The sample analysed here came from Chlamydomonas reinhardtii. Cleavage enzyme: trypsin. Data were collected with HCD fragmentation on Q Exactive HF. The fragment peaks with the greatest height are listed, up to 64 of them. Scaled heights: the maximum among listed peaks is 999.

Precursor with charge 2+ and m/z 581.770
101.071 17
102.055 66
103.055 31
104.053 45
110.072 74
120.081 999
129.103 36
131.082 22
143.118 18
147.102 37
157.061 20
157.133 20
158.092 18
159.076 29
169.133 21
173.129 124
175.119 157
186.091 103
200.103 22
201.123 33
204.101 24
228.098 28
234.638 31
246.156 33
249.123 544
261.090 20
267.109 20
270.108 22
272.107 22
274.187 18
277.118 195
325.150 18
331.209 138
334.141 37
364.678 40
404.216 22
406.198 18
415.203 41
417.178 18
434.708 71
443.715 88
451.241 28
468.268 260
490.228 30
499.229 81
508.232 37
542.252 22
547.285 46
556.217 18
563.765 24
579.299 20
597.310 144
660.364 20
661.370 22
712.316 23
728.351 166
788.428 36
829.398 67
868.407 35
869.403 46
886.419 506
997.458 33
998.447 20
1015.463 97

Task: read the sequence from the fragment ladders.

Taking the precursor at m/z 581.770 with its charge of 2+, we get a neutral mass of 1161.525 Da.

We read the y series from the C-terminus, starting from water plus a proton (19.018):
y1 175.119: +156.101 = R
y2 274.187: +99.068 = V
y3 331.209: +57.022 = G
y4 468.268: +137.059 = H
y5 597.310: +129.042 = E
y6 728.351: +131.041 = M
y7 829.398: +101.047 = T
y8 886.419: +57.021 = G
y9 1015.463: +129.044 = E
From the last y ion to the intact peptide (MH+): 147.07 = F

We read the b series from the N-terminus, starting from a proton (1.007):
b2 277.118: +276.111 = possibly E + F
b3 334.141: +57.023 = G

matched_peptide = FEGTMEHGVR; calculated_mass = 1161.524 Da.

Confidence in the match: high
Peak assignments: [(102.055, "imm(E)"), (104.053, "imm(M)"), (110.072, "imm(H)"), (120.081, "imm(F)"), (131.082, "internal GT-CO"), (158.092, "y1-NH3"), (159.076, "internal GT"), (175.119, "y1"), (249.123, "a2"), (261.090, "internal ME"), (267.109, "internal EH"), (274.187, "y2"), (277.118, "b2"), (331.209, "y3"), (334.141, "b3"), (364.678, "y6++"), (406.198, "y7-H2O++"), (415.203, "y7++"), (417.178, "b4-H2O"), (434.708, "y8-H2O++"), (443.715, "y8++"), (451.241, "y4-NH3"), (468.268, "y4"), (499.229, "y9-H2O++"), (508.232, "y9++"), (579.299, "y5-H2O"), (597.310, "y5"), (728.351, "y6"), (829.398, "y7"), (868.407, "y8-H2O"), (886.419, "y8"), (997.458, "y9-H2O"), (1015.463, "y9")]